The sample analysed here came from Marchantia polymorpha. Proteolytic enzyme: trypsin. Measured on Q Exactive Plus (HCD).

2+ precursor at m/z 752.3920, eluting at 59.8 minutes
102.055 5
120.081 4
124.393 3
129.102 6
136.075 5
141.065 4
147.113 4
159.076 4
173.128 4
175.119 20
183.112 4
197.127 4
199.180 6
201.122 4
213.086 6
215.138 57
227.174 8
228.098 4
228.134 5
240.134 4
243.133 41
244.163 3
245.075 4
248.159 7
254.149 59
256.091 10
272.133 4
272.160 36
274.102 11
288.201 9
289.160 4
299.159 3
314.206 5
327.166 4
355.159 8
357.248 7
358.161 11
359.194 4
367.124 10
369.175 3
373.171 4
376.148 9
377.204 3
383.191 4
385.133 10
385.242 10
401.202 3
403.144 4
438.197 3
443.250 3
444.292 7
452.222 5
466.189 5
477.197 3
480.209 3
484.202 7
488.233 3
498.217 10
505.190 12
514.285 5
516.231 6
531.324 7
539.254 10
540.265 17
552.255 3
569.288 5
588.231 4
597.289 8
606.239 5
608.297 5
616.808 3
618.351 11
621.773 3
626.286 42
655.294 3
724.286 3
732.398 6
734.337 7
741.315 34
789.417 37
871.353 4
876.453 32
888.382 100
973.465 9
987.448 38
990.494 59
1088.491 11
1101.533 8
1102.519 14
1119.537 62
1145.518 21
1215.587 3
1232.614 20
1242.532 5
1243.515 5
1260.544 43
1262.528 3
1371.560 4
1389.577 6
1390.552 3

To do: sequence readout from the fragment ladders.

In neutral form, the 2+ precursor at m/z 752.3920 has a mass of 1502.769 Da.

y series, read from the C-terminus, starting from water plus a proton (19.018):
y1 175.119: +156.101 = R
y2 288.201: +113.082 = L/I
y ion 444.292: +156.091 = maybe R, or G + V; order not shown
y ion 531.324: +87.032 = S
y ion 618.351: +87.027 = S
y ion 732.398: +114.047 = N
y ion 789.417: +57.019 = G
y ion 876.453: +87.036 = S
y ion 990.494: +114.041 = N
y ion 1119.537: +129.043 = E
y ion 1232.614: +113.077 = L/I
What is left from the last y ion to MH+: 271.16 = a gap of unknown composition

b ions: N-terminus first, starting mass one proton (1.007):
b2 159.076: +158.069 = maybe A + S, or G + T; order not shown
b3 272.160: +113.084 = L/I
b4 385.242: +113.082 = L/I
b5 514.285: +129.043 = E
b ion 973.465: +459.180 = a gap of unknown composition

Putting the steps together: [158.069 Da]LLENSGNSS[156.091 Da]LR. This is not a full sequence. L is written for L/I.

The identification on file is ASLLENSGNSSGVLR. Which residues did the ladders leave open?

158.069 Da is AS, whose residues add up to 158.069.
156.091 Da is GV, whose residues add up to 156.090.
Total: 1502.769 Da calculated, 1502.769 Da from the precursor.

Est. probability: 0.99
Explained peaks: 102.055: imm. E, 141.065: b2-H2O, 159.076: b2, 175.119: y1, 244.163: a3, 254.149: b3-H2O, 272.160: b3, 288.201: y2, 314.206: internal-SLL, 357.248: a4, 385.242: b4, 443.250: internal-SLLE, 444.292: y4, 514.285: b5, 531.324: y5, 608.297: y12-NH3++, 616.808: y12++, 618.351: y6, 732.398: y7, 789.417: y8, 876.453: y9, 973.465: b10, 990.494: y10, 1101.533: y11-H2O, 1102.519: y11-NH3, 1119.537: y11, 1215.587: y12-NH3, 1232.614: y12